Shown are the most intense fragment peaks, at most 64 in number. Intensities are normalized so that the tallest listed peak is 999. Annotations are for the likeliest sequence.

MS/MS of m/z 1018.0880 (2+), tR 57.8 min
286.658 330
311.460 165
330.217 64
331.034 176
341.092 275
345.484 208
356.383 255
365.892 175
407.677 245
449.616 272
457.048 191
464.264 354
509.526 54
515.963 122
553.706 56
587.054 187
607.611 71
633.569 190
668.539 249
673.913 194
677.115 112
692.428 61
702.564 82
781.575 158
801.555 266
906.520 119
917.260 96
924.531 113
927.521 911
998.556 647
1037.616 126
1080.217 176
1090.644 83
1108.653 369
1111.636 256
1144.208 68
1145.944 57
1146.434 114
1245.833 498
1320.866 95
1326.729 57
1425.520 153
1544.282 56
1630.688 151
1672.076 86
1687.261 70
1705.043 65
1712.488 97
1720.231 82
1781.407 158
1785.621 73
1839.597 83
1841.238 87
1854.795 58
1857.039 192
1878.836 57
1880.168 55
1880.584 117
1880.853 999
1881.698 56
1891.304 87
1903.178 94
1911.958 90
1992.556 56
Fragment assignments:
m/z 927.521: y9+
m/z 998.556: y10+ +A
m/z 1111.636: y11+ +I
m/z 924.531: b9+
m/z 1037.616: b10+ +I
m/z 1108.653: b11+ +A
m/z 692.428: b7-H2O+
m/z 906.520: b9-H2O+
m/z 1090.644: b11-H2O+
Likeliest peptide: PLVVTSLDVIAPSDAGIVIR
Match confidence: tentative
Not ruled out: none found
Neutral mass: 2034.161 Da

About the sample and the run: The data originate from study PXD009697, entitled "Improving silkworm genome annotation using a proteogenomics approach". Sample from Bombyx mori. Protein digestion was performed with trypsin. Mass spectrometer: LTQ Orbitrap.